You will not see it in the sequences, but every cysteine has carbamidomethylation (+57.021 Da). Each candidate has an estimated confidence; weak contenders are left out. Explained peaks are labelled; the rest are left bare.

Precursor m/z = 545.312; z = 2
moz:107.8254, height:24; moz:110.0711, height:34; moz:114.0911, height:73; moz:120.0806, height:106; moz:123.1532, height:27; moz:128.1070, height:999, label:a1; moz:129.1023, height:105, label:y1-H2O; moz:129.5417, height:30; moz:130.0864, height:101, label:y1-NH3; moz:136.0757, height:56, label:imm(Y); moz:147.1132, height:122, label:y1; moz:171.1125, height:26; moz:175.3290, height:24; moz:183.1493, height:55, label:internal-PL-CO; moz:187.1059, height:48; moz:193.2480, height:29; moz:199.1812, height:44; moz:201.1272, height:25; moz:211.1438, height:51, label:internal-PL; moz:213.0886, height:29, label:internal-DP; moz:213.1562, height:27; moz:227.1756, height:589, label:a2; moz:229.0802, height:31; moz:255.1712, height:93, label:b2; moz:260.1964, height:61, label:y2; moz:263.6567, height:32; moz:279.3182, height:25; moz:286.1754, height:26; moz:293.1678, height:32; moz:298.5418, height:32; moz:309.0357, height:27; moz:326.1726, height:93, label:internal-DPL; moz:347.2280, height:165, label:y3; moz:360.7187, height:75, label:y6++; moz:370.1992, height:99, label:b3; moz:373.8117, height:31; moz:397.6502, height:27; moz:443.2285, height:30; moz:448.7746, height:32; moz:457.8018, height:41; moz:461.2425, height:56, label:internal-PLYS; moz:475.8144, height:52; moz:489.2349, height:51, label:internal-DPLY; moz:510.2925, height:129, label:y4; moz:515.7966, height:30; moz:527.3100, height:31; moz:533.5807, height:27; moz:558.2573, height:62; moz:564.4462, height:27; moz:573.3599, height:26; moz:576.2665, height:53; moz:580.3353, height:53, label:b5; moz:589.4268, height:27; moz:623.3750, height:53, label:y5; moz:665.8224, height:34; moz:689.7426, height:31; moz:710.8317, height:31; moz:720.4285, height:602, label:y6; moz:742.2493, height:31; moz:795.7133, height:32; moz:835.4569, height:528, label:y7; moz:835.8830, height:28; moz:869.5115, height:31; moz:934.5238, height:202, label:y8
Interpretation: (ac)-LVDPLYSIK
Match confidence: 0.99
Modifications: acetylation on the N-terminus | Elemental formula: C52H84N10O15 | Calculated monoisotopic mass: 1088.6118 Da | Share of listed intensity explained: 75% | Bond coverage: 8 of 8 | Order not fixed by the main ion series: none

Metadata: Material from Homo sapiens was analysed. Peptides were generated by digestion with trypsin. Fragmentation by HCD.